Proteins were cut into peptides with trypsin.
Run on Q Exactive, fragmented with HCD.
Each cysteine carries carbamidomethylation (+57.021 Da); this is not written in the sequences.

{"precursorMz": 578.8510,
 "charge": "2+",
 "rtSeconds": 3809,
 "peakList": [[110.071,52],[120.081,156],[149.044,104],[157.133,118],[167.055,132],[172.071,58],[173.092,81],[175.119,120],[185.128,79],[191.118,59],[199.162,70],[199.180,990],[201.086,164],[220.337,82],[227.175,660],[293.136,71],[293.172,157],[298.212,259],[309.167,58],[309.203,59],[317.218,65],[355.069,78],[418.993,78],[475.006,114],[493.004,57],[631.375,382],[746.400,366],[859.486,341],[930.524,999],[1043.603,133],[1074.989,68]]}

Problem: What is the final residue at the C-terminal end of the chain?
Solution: R, that is, arginine.

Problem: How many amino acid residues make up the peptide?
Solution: Peptide length = 10 residues.

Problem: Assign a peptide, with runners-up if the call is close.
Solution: LLALDTLLER
Confidence in the match: high, 99%

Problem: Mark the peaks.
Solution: 157.133 internal-LA-28 | 175.119 y1 | 185.128 internal-LA | 199.180 a2 | 227.175 b2 | 298.212 b3 | 631.375 y5 | 746.400 y6 | 859.486 y7 | 930.524 y8 | 1043.603 y9

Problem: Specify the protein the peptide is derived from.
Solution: tRNA (32-2'-O)-methyltransferase regulator THADA (Thada, A8C756), residues 1550 to 1559.

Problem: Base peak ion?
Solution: You are looking at y8 at m/z 930.524, which corresponds to the last 8 residues (ALDTLLER), charge 1+.

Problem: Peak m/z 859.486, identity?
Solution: The signal at m/z 859.486 corresponds to y7, namely the last 7 residues (LDTLLER), charge 1+.